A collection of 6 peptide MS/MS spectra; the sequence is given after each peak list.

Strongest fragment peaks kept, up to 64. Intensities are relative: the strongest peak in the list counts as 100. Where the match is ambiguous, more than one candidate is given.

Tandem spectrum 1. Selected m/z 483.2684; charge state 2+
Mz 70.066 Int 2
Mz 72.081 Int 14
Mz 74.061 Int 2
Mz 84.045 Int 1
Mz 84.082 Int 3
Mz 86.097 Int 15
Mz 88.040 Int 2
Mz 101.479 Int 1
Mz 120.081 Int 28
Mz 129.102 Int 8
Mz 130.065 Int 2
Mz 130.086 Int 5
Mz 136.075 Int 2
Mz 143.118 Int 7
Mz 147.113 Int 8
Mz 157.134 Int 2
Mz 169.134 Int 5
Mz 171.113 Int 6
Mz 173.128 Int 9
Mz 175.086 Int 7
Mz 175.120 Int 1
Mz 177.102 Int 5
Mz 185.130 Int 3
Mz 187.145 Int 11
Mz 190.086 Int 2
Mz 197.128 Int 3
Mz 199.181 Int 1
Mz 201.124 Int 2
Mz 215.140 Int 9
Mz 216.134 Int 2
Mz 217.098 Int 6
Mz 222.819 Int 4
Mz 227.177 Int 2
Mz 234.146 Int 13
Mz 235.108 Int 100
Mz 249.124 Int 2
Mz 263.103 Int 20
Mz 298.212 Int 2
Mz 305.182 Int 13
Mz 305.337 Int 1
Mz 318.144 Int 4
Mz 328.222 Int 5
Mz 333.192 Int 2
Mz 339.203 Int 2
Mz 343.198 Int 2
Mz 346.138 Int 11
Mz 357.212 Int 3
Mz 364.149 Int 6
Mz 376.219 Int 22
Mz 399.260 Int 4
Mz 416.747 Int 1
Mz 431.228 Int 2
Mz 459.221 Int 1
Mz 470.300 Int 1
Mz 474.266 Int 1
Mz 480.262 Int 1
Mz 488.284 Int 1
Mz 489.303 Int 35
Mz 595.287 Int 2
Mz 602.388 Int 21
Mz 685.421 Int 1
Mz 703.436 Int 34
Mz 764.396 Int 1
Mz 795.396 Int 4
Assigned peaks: 147.113 = y1+ +K, 234.146 = y2+ +S, 305.182 = y3+ +A, 376.219 = y4+ +A, 489.303 = y5+ +I, 602.388 = y6+ +I, 703.436 = y7+ +T, 263.103 = b2+ +DF, 364.149 = b3+ +T, 129.102 = y1-H2O+, 130.086 = y1-NH3+, 216.134 = y2-H2O+, 685.421 = y7-H2O+, 416.747 = y8-H2O++, 346.138 = b3-H2O+, 459.221 = b4-H2O+, 88.040 = a1+, 235.108 = a2+, 474.266 = prec-H2O++, 157.134 = IA-CO internal, 185.130 = IA internal, 187.145 = TI-CO internal, 197.128 = TI-H2O internal, 199.181 = II-CO internal, 215.140 = TI internal, 227.177 = II internal, 249.124 = FT internal, 298.212 = IIA internal, 328.222 = TII internal, 343.198 = IAAS internal, 399.260 = TIIA internal, 74.061 = imm T, 84.082 = imm K-NH3, 86.097 = imm L/I, 120.081 = imm F
Candidate: DFTIIAASK
Reliability: 99%
Modifications: none | Explained intensity: 80% | Cleavages seen: 7 of 8 | Protein: Proteasome subunit beta (VDGE_01374, A0A444RV20) | Location: 33-41 | Residues whose order the peaks leave open: D1-F2

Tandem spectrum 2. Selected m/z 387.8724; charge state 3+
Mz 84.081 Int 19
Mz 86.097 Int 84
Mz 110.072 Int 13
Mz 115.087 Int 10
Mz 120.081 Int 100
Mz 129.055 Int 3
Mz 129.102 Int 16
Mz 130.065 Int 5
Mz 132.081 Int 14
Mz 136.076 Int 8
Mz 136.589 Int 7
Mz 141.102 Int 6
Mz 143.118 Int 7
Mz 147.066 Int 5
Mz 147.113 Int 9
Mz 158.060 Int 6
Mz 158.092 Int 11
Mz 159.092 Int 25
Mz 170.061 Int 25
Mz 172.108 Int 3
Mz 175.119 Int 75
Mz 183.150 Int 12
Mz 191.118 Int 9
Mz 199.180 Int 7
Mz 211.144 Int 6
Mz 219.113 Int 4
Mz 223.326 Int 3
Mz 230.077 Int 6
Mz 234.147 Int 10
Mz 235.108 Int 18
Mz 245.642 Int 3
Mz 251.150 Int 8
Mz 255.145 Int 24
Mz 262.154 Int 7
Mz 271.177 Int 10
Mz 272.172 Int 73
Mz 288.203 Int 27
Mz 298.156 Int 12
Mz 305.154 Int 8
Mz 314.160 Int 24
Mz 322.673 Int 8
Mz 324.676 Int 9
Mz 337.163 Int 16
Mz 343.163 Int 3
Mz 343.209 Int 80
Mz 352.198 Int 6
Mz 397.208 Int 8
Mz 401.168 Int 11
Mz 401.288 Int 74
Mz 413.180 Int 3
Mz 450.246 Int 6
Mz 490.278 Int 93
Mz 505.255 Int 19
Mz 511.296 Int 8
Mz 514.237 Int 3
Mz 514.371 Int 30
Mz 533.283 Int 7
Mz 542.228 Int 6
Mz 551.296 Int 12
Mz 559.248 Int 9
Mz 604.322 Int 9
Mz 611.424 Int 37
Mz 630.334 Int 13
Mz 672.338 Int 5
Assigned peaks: 175.119 = y1+ +R, 272.172 = y2+ +P, 136.589 = y2++, 343.209 = y3+ +A, 172.108 = y3++, 490.278 = y4+ +F, 245.642 = y4++, 158.092 = b2++ +WK, 559.248 = b4+ +DE, 672.338 = b5+ +L, 255.145 = y2-NH3+, 298.156 = b2-NH3+, 413.180 = b3-NH3+, 542.228 = b4-NH3+, 191.118 = FA-CO internal, 219.113 = FA internal, 84.081 = imm K-NH3, 86.097 = imm L/I, 120.081 = imm F, 159.092 = imm W
Candidate: WKDELFAPR
Reliability: 99%
Modifications: none | Explained intensity: 54% | Cleavages seen: 6 of 8 | Protein: Methylcrotonoyl-CoA carboxylase subunit alpha (BJF96_g6294, A0A2J8FHI3) | Location: 483-491 | Residues whose order the peaks leave open: W1-K2, D3-E4

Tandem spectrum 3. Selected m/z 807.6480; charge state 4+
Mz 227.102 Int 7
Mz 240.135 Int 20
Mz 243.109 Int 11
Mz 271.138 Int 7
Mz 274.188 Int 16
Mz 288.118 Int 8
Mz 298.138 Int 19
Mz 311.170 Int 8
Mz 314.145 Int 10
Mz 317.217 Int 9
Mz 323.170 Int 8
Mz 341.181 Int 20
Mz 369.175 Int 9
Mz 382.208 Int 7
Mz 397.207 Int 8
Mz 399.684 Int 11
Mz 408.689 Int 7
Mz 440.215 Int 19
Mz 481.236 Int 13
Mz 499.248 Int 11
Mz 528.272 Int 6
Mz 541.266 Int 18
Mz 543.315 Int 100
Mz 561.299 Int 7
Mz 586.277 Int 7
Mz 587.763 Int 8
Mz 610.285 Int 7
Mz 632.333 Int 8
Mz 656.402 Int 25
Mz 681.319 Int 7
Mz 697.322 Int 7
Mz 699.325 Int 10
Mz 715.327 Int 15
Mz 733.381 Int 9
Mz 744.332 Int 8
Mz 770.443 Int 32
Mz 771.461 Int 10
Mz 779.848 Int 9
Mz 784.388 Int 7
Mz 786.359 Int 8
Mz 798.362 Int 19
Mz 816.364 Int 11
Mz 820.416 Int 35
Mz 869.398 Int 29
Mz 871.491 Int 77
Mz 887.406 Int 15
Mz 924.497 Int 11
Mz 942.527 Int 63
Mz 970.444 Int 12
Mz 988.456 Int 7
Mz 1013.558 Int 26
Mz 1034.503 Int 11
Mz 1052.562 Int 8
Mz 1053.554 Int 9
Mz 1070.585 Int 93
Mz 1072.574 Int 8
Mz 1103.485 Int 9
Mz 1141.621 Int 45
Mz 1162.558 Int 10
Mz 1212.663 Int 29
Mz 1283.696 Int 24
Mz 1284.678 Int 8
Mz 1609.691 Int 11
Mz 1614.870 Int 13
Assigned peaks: 317.217 = y3+ +AVK, 543.315 = y5+ +PE, 656.402 = y6+ +L, 770.443 = y7+ +N, 871.491 = y8+ +T, 942.527 = y9+ +A, 1013.558 = y10+ +A, 1070.585 = y11+ +G, 1141.621 = y12+ +A, 1212.663 = y13+ +A, 1283.696 = y14+ +A, 298.138 = b3+ +AEP, 369.175 = b4+ +A, 440.215 = b5+ +A, 541.266 = b6+ +T, 699.325 = b8+ +SA, 786.359 = b9+ +S, 924.497 = y9-H2O+, 1052.562 = y11-H2O+, 1053.554 = y11-NH3+, 610.285 = b7-H2O+, 681.319 = b8-H2O+, 341.181 = a4+, 227.102 = EP internal, 240.135 = PAA internal, 243.109 = NQ internal, 271.138 = AAAG internal, 288.118 = ASE internal, 314.145 = ANQ internal, 397.207 = PEAV internal, 499.248 = PAATSA internal
Candidate: AEPAATSASETATDAANQASVAAAGAATNLPEAVK
Reliability: 98%
Modifications: none | Explained intensity: 67% | Cleavages seen: 17 of 34 | Residues whose order the peaks leave open: A1-P3, S7-A8, E10-V21, P31-E32, A33-K35

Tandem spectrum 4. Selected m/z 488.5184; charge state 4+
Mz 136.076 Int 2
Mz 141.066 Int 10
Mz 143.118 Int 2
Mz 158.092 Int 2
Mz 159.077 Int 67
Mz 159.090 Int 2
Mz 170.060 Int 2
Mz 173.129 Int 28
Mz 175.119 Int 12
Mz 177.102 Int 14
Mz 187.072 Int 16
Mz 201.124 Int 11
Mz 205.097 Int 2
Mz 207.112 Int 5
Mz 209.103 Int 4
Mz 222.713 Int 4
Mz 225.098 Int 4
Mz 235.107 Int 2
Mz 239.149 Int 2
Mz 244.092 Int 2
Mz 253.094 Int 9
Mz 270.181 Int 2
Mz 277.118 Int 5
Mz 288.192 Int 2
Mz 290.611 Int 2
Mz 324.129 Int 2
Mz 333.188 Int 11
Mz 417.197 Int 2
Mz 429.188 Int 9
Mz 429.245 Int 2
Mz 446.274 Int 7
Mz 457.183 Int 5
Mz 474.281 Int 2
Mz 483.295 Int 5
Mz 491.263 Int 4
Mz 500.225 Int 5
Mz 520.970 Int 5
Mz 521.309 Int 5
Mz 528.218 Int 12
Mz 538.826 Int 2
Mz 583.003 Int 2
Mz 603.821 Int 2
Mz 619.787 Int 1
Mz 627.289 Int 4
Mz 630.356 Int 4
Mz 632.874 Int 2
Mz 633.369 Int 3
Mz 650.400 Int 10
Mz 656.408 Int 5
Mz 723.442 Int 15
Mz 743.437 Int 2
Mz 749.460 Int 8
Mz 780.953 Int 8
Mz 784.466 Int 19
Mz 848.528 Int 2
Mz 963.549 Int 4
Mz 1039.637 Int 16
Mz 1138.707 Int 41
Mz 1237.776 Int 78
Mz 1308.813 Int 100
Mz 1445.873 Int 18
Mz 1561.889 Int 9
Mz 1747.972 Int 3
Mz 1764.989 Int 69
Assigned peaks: 175.119 = y1+ +R, 333.188 = y3+ +GT, 446.274 = y4+ +L, 784.466 = y8+, 1039.637 = y10+ +VR, 1138.707 = y11+ +V, 1237.776 = y12+ +V, 1308.813 = y13+ +A, 1445.873 = y14+ +H, 723.442 = y14++, 780.953 = y15++ +D, 520.970 = y15+++, 1764.989 = y17+ +GF, 187.072 = b2+ +DA, 244.092 = b3+ +G, 158.092 = y1-NH3+, 429.245 = y4-NH3+, 1747.972 = y17-NH3+, 159.077 = a2+, 177.102 = GF-CO internal, 205.097 = GF internal, 209.103 = HA internal, 225.098 = DH-CO internal, 253.094 = DH internal, 270.181 = AVV internal, 324.129 = DHA internal, 457.183 = GFDH internal, 521.309 = y15+++ iso1
Candidate: DAGFDHAVVVRPGAILGTR
Reliability: 99%
Modifications: none | Explained intensity: 75% | Cleavages seen: 12 of 18 | Residues whose order the peaks leave open: D1-A2, V10-R11, P12-I15, G17-T18

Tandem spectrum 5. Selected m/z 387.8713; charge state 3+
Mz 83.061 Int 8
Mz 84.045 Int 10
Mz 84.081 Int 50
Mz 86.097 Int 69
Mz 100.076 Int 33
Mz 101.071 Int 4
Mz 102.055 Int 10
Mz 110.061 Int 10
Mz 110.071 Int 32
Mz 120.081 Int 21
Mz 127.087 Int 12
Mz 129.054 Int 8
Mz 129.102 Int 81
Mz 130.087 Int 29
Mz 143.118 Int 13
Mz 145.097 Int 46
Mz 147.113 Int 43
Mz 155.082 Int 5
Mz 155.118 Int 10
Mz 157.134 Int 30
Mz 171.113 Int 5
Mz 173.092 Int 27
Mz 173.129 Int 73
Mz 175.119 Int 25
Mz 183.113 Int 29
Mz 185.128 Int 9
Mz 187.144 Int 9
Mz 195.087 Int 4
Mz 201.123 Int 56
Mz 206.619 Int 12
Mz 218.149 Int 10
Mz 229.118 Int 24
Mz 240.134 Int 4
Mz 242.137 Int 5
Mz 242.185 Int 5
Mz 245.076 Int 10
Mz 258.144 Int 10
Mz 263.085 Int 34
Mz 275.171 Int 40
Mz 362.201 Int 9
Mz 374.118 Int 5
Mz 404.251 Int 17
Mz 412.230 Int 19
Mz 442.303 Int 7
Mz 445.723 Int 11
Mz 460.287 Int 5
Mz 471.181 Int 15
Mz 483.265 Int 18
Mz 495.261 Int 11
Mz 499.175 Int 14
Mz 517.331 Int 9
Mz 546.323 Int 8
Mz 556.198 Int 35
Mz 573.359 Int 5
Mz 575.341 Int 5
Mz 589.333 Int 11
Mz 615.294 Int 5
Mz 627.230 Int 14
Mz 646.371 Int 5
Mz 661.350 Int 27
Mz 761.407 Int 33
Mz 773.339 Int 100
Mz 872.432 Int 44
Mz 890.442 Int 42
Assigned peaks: 147.113 = y1+ +K, 404.251 = y3+ +KE, 517.331 = y4+ +L, 646.371 = y5+ +E, 761.407 = y6+ +D, 890.442 = y7+ +E, 445.723 = y7++, 495.261 = y8++ +V, 173.092 = b2+ +AT, 129.102 = y1-H2O+, 130.087 = y1-NH3+, 258.144 = y2-H2O+, 872.432 = y7-H2O+, 155.082 = b2-H2O+, 145.097 = a2+, 374.118 = EDE internal, 84.045 = imm E-H2O, 84.081 = imm K-NH3, 86.097 = imm L/I, 102.055 = imm E
Candidate: ATVEDELKEK
Reliability: 99%
Modifications: none | Explained intensity: 40% | Cleavages seen: 7 of 9 | Residues whose order the peaks leave open: A1-T2, K8-E9

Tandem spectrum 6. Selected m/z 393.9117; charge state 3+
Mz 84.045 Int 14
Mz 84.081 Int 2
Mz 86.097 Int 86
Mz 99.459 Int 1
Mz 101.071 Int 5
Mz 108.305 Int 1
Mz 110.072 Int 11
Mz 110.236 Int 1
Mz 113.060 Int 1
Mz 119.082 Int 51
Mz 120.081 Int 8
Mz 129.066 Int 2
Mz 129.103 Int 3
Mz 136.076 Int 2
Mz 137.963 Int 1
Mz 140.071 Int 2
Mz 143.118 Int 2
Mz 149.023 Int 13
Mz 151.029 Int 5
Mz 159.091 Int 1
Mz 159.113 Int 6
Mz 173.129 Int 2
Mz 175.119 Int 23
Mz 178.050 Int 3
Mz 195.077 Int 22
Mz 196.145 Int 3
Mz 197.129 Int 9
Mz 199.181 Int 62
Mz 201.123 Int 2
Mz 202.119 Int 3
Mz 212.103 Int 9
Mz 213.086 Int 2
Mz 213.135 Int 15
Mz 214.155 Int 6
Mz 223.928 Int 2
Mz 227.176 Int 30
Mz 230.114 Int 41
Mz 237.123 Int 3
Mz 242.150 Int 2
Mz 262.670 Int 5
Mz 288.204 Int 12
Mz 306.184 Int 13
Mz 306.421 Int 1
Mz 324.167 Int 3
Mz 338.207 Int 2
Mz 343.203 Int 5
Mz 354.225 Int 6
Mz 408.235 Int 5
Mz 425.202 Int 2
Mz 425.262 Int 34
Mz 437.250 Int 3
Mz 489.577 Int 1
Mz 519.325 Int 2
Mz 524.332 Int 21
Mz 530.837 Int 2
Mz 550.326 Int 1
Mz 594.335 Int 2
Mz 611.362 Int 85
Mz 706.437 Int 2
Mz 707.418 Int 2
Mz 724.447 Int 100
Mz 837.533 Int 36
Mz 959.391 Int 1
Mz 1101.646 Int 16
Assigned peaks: 175.119 = y1+ +R, 288.204 = y2+ +I, 425.262 = y3+ +H, 213.135 = y3++, 524.332 = y4+ +V, 262.670 = y4++, 611.362 = y5+ +S, 306.184 = y5++, 724.447 = y6+ +L, 837.533 = y7+ +L, 230.114 = b2+ +TQ, 343.203 = b3+ +I, 408.235 = y3-NH3+, 594.335 = y5-NH3+, 706.437 = y6-H2O+, 707.418 = y6-NH3+, 530.837 = y9-H2O++, 212.103 = b2-H2O+, 213.086 = b2-NH3+, 202.119 = a2+, 173.129 = LS-CO internal, 199.181 = IL-CO internal, 201.123 = LS internal, 214.155 = QI-CO internal, 227.176 = IL internal, 242.150 = QI internal, 324.167 = SVH internal, 437.250 = LSVH internal, 84.045 = imm Q-NH3, 86.097 = imm L/I, 101.071 = imm Q, 110.072 = imm H
Candidate: TQILLSVHIR
Reliability: 99%
Modifications: none | Explained intensity: 78% | Cleavages seen: 8 of 9 | Residues whose order the peaks leave open: T1-Q2

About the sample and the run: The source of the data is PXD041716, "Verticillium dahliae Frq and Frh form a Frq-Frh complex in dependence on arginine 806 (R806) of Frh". Sample from Verticillium dahliae JR2. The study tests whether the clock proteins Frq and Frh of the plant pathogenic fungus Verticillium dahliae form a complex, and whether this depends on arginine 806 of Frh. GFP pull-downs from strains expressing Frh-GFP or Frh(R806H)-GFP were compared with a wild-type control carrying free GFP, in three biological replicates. Proteins were digested with trypsin. The data come from Q Exactive HF. The software merged each recognised isotope cluster into one peak at charge 1.